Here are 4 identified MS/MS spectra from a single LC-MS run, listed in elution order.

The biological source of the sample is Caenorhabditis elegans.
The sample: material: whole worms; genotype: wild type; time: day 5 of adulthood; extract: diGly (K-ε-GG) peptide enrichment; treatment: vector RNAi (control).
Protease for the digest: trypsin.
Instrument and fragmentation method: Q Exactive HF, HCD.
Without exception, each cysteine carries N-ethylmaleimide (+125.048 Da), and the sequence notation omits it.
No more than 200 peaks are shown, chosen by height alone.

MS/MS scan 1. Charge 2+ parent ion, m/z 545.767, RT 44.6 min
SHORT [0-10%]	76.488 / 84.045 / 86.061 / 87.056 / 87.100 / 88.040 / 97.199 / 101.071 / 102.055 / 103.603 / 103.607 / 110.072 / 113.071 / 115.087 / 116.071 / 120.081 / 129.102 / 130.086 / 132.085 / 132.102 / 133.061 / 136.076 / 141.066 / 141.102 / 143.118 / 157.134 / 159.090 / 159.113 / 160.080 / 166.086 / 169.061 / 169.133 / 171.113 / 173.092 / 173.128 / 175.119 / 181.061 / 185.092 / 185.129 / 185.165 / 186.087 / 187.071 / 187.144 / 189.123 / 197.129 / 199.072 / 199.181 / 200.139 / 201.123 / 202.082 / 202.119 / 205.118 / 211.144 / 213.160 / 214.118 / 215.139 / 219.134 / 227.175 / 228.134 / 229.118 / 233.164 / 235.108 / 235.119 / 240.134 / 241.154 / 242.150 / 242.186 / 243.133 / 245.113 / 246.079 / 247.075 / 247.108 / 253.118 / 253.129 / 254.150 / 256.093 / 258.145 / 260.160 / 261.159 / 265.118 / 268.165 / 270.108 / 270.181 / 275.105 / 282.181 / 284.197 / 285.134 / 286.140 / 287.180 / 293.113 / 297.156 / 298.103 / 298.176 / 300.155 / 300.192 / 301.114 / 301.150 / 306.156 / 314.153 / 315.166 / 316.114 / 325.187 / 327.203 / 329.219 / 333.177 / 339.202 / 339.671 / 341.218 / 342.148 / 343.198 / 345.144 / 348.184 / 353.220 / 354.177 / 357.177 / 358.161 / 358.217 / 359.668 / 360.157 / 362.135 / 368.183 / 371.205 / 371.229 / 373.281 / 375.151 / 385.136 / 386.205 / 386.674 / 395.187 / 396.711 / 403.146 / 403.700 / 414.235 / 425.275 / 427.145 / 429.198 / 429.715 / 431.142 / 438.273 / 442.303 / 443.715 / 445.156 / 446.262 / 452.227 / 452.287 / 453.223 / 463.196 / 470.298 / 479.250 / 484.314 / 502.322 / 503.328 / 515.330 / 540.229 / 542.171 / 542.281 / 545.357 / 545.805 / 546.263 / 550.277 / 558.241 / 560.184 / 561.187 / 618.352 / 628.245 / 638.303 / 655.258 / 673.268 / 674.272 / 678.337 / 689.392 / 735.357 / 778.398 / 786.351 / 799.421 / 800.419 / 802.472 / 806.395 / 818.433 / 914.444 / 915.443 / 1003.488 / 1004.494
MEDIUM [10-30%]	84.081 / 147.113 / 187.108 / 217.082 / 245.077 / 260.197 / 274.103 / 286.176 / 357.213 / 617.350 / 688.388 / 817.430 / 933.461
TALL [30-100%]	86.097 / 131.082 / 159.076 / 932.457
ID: SADEADELLK
Estimated probability: 99%
Close rivals: -
Protein match: Myosin, essential light chain (mlc-3, P53014)
Residues: 117-126
Species: Caenorhabditis elegans
Peptide ends: one end was not made by the enzyme
Peaks accounted for: E-H2O immonium = 84.05, K-NH3 immonium = 84.08, L/I immonium = 86.10, L/I immonium iso1 = 87.10, D immonium = 88.04, E immonium = 102.06, y1-H2O = 129.10, y1-NH3 = 130.09, a2 = 131.08, a2 iso1 = 132.09, b2-H2O = 141.07, y1 = 147.11, b2 = 159.08, b2 iso1 = 160.08, int AD = 187.07, int LL-CO = 199.18, int EL-CO = 215.14, int DE-CO = 217.08, int LL = 227.18, y2-H2O = 242.19, int EL = 243.13, int DE = 245.08, int DE iso1 = 246.08, b3-H2O = 256.09, y2 = 260.20, b3 = 274.10, b3 iso1 = 275.11, int ADE-H2O = 298.10, int ADE = 316.11, int DEL = 358.16, y3 = 373.28, a4 = 375.15, b4-H2O = 385.14, b4 = 403.15, int ADEL = 429.20, int DEAD = 431.14, int EADE = 445.16, y4-H2O = 484.31, y4 = 502.32, y4 iso1 = 503.33, y5 = 617.35, y5 iso1 = 618.35, y6 = 688.39, y6 iso1 = 689.39, y7-H2O = 799.42, y7-H2O iso1 = 800.42, y7 = 817.43, y7 iso1 = 818.43, y8-H2O = 914.44, y8-H2O iso1 = 915.44, y8 = 932.46, y8 iso1 = 933.46, y9 = 1003.49, y9 iso1 = 1004.49

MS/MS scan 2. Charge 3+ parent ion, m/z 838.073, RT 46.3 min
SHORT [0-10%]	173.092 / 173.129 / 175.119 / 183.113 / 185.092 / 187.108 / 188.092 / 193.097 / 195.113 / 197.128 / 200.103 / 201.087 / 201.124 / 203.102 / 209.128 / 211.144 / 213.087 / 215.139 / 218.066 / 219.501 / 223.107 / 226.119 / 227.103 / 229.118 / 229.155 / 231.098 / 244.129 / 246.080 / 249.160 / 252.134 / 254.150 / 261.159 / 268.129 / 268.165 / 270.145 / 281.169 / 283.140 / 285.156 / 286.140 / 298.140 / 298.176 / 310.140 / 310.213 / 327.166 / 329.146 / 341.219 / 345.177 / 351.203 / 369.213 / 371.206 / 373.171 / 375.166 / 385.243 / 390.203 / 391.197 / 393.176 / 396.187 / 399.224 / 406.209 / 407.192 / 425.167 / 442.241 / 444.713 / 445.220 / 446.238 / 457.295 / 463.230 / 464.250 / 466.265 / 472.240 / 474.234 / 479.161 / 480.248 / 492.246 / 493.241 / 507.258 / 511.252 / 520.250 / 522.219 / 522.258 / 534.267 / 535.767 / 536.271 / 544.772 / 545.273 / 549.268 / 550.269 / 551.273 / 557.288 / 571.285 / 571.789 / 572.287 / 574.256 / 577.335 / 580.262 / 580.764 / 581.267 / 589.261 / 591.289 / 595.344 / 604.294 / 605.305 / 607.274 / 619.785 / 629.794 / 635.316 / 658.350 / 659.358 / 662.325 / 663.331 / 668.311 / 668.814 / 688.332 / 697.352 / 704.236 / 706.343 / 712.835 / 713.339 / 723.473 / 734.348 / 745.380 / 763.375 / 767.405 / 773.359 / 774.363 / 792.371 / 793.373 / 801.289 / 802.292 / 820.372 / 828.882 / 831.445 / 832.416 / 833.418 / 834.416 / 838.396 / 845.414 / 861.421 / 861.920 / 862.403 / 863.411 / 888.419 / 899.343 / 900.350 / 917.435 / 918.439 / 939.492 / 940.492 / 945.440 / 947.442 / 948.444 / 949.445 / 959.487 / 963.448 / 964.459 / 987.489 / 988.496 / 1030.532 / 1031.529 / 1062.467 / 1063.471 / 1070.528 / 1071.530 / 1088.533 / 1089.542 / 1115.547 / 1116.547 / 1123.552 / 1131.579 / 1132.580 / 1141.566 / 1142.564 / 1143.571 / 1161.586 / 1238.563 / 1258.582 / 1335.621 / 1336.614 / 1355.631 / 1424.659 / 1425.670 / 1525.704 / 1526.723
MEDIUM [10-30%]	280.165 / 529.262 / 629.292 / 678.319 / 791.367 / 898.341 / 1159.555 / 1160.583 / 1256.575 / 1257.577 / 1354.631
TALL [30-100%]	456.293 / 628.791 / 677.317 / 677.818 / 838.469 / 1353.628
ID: GYK(gg)GAAEPVTAPPPDDSSSDPLAR
Estimated probability: 99%
Close rivals: -
Protein match: Hepatocyte growth factor-regulated tyrosine kinase substrate (hgrs-1, Q17796)
Residues: 295-318
Species: Caenorhabditis elegans
Peptide ends: one end was not made by the enzyme
Peaks accounted for: int TA = 173.09, int VT-CO = 173.13, y1 = 175.12, int VT-H2O = 183.11, int PD-CO = 185.09, a2 = 193.10, int PP = 195.11, int PV = 197.13, int GAA = 200.10, int AE = 201.09, int VT = 201.12, int PL = 211.14, int PD = 213.09, int EP = 227.10, int TAP-H2O = 252.13, int TAP = 270.15, int PVT-H2O = 280.17, int PVT-H2O iso1 = 281.17, int AEP = 298.14, int PVT = 298.18, int PPD = 310.14, int GAAE = 329.15, int PVTA = 369.21, int K(gg)GA = 371.21, b7++ = 396.19, int YK(gg) = 406.21, int PPPD = 407.19, int PPDD = 425.17, int K(gg)GAA = 442.24, b8++ = 444.71, y4 = 456.29, y4 iso1 = 457.30, b3 = 463.23, int PVTAP = 466.27, b4 = 520.25, int PPPDD = 522.22, int YK(gg)GA = 534.27, b10-H2O++ = 535.77, b10-H2O++ iso1 = 536.27, b10++ = 544.77, b10++ iso1 = 545.27, b11-H2O++ = 571.29, b11-H2O++ iso1 = 571.79, b11-H2O++ iso2 = 572.29, b5-NH3 = 574.26, y11++ = 580.26, y11++ iso1 = 580.76, y11++ iso2 = 581.27, b5 = 591.29, y12-H2O++ = 619.79, y12++ = 628.79, y12++ iso1 = 629.29, y12++ iso2 = 629.79, y6 = 658.35, y6 iso1 = 659.36, b6 = 662.33, b6 iso1 = 663.33, y13-H2O++ = 668.31, y13-H2O++ iso1 = 668.81, y13++ = 677.32, y13++ iso1 = 677.82, y13++ iso2 = 678.32, y14++ = 712.84, y14++ iso1 = 713.34, y7 = 745.38, a7 = 763.38, b7-H2O = 773.36, b7-H2O iso1 = 774.36, b7 = 791.37, b7 iso1 = 792.37, b7 iso2 = 793.37, y8 = 832.42, y8 iso1 = 833.42, y8 iso2 = 834.42, y17++ = 861.42, y17++ iso1 = 861.92, b8 = 888.42, y18-NH3++ = 917.44, y9 = 947.44, y9 iso1 = 948.44, y9 iso2 = 949.45, a9 = 959.49, b9 = 987.49, b9 iso1 = 988.50, y10 = 1062.47, y10 iso1 = 1063.47, b10-H2O = 1070.53, b10-H2O iso1 = 1071.53, b10 = 1088.53, b10 iso1 = 1089.54, b11-H2O = 1141.57, b11-H2O iso1 = 1142.56, b11-H2O iso2 = 1143.57, y12-H2O = 1238.56, y12 = 1256.58, y12 iso1 = 1257.58, y12 iso2 = 1258.58, y13-H2O = 1335.62, y13-H2O iso1 = 1336.61, y13 = 1353.63, y13 iso1 = 1354.63, y13 iso2 = 1355.63, y14 = 1424.66, y14 iso1 = 1425.67, y15 = 1525.70

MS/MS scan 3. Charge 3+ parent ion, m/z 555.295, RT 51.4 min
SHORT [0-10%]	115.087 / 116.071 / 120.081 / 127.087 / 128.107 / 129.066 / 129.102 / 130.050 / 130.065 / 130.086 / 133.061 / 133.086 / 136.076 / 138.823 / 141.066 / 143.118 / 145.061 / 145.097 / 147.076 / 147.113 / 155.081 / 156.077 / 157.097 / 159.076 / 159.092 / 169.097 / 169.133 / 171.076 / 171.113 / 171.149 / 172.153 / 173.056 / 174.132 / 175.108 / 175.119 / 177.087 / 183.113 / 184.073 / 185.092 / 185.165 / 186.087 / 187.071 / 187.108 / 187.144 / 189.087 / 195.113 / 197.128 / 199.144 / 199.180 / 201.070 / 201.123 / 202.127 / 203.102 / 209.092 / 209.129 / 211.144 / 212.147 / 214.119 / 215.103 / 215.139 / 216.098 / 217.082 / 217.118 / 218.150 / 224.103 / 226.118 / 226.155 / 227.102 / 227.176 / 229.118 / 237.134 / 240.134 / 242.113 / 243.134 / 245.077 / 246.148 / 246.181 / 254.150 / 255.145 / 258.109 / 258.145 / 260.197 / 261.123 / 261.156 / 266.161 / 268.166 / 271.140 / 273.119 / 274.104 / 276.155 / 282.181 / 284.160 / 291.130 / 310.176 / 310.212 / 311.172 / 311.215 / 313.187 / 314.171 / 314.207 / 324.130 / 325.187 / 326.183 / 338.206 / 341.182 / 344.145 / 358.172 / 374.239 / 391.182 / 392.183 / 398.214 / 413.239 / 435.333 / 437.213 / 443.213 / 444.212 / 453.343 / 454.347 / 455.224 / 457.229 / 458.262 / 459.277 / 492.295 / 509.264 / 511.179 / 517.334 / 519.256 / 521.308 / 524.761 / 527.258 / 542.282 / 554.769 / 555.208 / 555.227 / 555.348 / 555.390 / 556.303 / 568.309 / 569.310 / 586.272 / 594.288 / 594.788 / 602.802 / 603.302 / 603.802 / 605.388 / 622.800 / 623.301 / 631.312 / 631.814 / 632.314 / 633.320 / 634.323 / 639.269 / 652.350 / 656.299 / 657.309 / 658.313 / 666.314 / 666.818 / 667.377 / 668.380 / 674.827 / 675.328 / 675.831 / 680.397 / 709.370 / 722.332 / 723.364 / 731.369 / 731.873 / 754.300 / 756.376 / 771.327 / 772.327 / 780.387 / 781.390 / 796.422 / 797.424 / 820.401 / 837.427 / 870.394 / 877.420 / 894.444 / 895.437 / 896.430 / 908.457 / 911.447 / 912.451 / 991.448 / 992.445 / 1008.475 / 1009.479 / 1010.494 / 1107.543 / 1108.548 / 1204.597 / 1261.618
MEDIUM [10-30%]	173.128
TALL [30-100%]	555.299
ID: SLLSGPVNNFK(gg)DEK selected as M+2
Estimated probability: 90%
Close rivals: -
Protein match: Innexin-3 (inx-3, Q19746)
Residues: 316-329
Species: Caenorhabditis elegans
Peaks accounted for: F immonium = 120.08, y1-H2O = 129.10, y1-NH3 = 130.09, y1 = 147.11, a2 = 173.13, a2 iso1 = 174.13, b2-H2O = 183.11, b2 = 201.12, b2 iso1 = 202.13, int SGP-H2O = 224.10, int SGP = 242.11, int GPV = 254.15, y2-H2O = 258.15, y2 = 276.16, int PVN = 311.17, b3 = 314.21, int SGPV = 341.18, y3 = 391.18, y3 iso1 = 392.18, b5 = 458.26, y9-NH3++ = 594.29, y9-NH3++ iso1 = 594.79, y9++ = 602.80, y9++ iso1 = 603.30, y9++ iso2 = 603.80, y10-NH3++ = 622.80, y10-NH3++ iso1 = 623.30, y10++ = 631.31, y10++ iso1 = 631.81, y10++ iso2 = 632.31, y4 = 633.32, y4 iso1 = 634.32, y11-NH3++ = 666.31, y11-NH3++ iso1 = 666.82, y11++ = 674.83, y11++ iso1 = 675.33, y11++ iso2 = 675.83, y12++ = 731.37, y12++ iso1 = 731.87, y5 = 780.39, y5 iso1 = 781.39, y7-NH3 = 991.45, y7-NH3 iso1 = 992.45, y7 = 1008.48, y7 iso1 = 1009.48, y8 = 1107.54, y8 iso1 = 1108.55, y9 = 1204.60, y10 = 1261.62

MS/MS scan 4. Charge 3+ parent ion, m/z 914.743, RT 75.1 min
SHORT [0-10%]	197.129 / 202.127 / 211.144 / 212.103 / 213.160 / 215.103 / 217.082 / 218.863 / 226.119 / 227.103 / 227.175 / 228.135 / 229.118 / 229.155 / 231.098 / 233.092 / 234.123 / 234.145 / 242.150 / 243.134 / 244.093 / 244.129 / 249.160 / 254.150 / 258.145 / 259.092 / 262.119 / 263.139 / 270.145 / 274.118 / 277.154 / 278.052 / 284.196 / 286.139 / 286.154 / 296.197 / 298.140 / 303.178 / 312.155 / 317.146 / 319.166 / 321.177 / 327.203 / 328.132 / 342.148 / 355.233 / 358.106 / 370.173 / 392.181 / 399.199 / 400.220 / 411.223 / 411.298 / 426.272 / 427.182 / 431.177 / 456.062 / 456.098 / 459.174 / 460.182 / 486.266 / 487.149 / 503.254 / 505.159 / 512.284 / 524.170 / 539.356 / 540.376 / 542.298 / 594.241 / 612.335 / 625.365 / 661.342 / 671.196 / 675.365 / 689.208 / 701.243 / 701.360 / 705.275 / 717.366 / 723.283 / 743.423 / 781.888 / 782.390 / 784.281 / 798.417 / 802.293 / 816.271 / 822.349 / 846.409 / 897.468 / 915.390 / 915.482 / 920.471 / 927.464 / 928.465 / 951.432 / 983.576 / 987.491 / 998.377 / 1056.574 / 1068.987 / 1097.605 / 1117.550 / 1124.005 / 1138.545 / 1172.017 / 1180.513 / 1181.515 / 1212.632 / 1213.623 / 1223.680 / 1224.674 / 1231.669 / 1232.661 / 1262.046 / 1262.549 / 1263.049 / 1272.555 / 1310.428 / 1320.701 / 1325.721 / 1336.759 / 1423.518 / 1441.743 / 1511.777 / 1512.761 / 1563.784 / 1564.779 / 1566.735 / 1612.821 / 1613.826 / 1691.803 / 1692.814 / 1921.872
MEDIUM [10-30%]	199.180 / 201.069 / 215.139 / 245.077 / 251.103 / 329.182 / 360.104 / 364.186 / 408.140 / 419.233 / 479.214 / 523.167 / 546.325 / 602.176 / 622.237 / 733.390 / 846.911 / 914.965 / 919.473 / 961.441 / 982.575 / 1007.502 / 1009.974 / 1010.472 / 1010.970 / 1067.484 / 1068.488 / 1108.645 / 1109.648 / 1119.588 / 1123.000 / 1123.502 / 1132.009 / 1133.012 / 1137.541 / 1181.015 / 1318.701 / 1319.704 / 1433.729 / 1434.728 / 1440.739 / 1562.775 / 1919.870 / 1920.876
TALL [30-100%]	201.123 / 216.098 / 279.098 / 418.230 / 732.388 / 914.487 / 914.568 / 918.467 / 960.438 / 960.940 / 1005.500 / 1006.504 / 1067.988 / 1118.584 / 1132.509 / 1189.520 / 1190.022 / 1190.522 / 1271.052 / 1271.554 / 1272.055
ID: SLYDEDVCEEDSLISWGEKPSSK selected as M+1
Estimated probability: 99%
Close rivals: -
Protein match: Eukaryotic translation initiation factor 5 (C37C3.2, Q22918)
Residues: 326-348
Species: Caenorhabditis elegans
Peaks accounted for: int LI-CO = 199.18, b2 = 201.12, b2 iso1 = 202.13, int DV = 215.10, int DE-CO = 217.08, int LI = 227.18, int EE-CO = 231.10, y2 = 234.15, int DE = 245.08, int LY-CO = 249.16, int YD-CO = 251.10, int EK = 258.15, int EE = 259.09, int SW = 274.12, int LY = 277.15, int YD = 279.10, y3 = 321.18, int VC = 328.13, y6-H2O++ = 329.18, int CE = 358.11, int DED = 360.10, b3 = 364.19, int LYD = 392.18, y4-H2O = 400.22, int YDE = 408.14, y4 = 418.23, y4 iso1 = 419.23, int DEDV = 459.17, int SWGE = 460.18, b4 = 479.21, int CEE = 487.15, y9++ = 503.25, int YDED = 523.17, int YDED iso1 = 524.17, y5 = 546.33, int CEED = 602.18, y6 = 675.37, b6-H2O = 705.28, y13++ = 717.37, b6 = 723.28, y7 = 732.39, y7 iso1 = 733.39, y14++ = 781.89, y14++ iso1 = 782.39, b7 = 822.35, y15++ = 846.41, y15++ iso1 = 846.91, y8 = 918.47, y8 iso1 = 919.47, y8 iso2 = 920.47, y16-H2O++ = 951.43, y16++ = 960.44, y16++ iso1 = 960.94, y16++ iso2 = 961.44, y9-H2O = 987.49, y9 = 1005.50, y9 iso1 = 1006.50, y9 iso2 = 1007.50, y17++ = 1009.97, y17++ iso1 = 1010.47, y17++ iso2 = 1010.97, y18++ = 1067.48, y18++ iso1 = 1067.99, y18++ iso2 = 1068.49, y18++ iso3 = 1068.99, y10 = 1118.58, y10 iso1 = 1119.59, y19-H2O++ = 1123.00, y19-H2O++ iso1 = 1123.50, y19-H2O++ iso2 = 1124.01, y19++ = 1132.01, y19++ iso1 = 1132.51, y19++ iso2 = 1133.01, y20-H2O++ = 1180.51, y20-NH3++ = 1181.02, y20-NH3++ iso1 = 1181.52, y20++ = 1189.52, y20++ iso1 = 1190.02, y20++ iso2 = 1190.52, y11 = 1231.67, y21-H2O++ = 1262.05, y21-NH3++ = 1262.55, y21-NH3++ iso1 = 1263.05, y21++ = 1271.05, y21++ iso1 = 1271.55, y21++ iso2 = 1272.06, y21++ iso3 = 1272.56, y12 = 1318.70, y12 iso1 = 1319.70, y12 iso2 = 1320.70, b11 = 1423.52, y13 = 1433.73, y13 iso1 = 1434.73, y14 = 1562.78, y14 iso1 = 1563.78, y14 iso2 = 1564.78, y15 = 1691.80, y15 iso1 = 1692.81, y16 = 1919.87, y16 iso1 = 1920.88, y16 iso2 = 1921.87